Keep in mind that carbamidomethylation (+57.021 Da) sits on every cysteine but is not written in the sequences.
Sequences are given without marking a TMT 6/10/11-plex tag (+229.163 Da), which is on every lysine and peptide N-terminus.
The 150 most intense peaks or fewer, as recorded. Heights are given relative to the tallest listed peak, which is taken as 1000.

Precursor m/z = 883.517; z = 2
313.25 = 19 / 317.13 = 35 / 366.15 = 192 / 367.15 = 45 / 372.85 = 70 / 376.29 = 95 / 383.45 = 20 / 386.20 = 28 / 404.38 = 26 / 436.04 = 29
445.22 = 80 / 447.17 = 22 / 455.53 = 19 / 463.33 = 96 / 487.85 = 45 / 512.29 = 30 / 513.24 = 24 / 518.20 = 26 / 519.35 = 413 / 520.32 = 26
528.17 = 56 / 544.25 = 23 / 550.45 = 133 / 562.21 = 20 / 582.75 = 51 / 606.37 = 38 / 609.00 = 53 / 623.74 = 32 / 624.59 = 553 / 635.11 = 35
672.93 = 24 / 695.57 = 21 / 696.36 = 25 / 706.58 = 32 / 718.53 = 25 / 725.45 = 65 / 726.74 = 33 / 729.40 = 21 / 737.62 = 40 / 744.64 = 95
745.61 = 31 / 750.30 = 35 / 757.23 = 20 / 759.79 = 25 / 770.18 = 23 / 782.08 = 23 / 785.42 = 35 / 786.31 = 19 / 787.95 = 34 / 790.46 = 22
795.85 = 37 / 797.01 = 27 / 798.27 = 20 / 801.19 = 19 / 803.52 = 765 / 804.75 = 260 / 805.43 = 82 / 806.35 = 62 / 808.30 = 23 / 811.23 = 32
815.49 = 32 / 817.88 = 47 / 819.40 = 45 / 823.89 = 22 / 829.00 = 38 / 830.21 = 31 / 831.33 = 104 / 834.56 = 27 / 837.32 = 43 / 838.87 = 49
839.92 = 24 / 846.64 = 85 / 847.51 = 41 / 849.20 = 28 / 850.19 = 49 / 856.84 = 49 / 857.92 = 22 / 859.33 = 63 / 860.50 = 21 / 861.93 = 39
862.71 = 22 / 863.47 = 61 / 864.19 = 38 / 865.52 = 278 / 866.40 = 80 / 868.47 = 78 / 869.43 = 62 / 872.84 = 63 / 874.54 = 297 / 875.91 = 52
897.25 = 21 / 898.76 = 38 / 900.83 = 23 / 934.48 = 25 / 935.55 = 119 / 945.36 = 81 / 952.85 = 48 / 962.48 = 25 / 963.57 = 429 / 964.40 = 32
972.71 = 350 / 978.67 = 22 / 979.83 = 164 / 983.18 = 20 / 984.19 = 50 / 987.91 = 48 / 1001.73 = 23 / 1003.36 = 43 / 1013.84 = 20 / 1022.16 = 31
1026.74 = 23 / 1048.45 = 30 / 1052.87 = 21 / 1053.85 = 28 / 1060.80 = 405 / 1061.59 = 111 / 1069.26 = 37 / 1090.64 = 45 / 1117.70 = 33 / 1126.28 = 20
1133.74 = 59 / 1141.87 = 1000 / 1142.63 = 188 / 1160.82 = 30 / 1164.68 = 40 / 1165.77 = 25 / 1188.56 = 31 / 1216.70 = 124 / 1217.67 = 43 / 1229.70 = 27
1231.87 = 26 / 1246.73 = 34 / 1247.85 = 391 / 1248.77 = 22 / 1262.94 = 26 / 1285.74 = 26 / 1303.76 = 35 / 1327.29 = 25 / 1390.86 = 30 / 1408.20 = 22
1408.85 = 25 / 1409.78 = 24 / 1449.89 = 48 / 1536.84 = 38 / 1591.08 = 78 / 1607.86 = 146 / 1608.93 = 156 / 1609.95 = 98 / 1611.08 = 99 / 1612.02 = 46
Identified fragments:
mz,ion
463.33,y2
550.45,y3
803.52,y6
1160.82,y7
1247.85,y8
624.59,y8^2
1449.89,y10
519.35,b3
606.37,b4
963.57,b5
1060.80,b6
1117.70,b7
1216.70,b8
1303.76,b9
1390.86,b10
386.20,b2-H2O
1285.74,b9-H2O
935.55,a5
376.29,y1 or a2
874.54,p-H2O^2
520.32,b3 isotope
964.40,b5 isotope
1217.67,b8 isotope
1248.77,y8 isotope
Plausible peptides: {"SSDSKPGVSSK": 0.99}
PTMs: only the fixed ones; Formula: C67[13C]12H135N16[15N]3O25; Calculated mass: 1765.0190 Da; Cleavages seen: 9 of 10; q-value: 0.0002; Source protein: FMR1-interacting protein NUFIP2 (NUFIP2, Q7Z417); Location: 303-313; Taxon: Homo sapiens; Observed mass: 1765.019 Da; Residues the ladder does not order: S2-D3

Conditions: Organism of origin: Homo sapiens. The digestion used trypsin. Spectra were acquired by CID fragmentation; the instrument was Orbitrap Fusion. The fragment scans are low resolution (about ±0.5 m/z).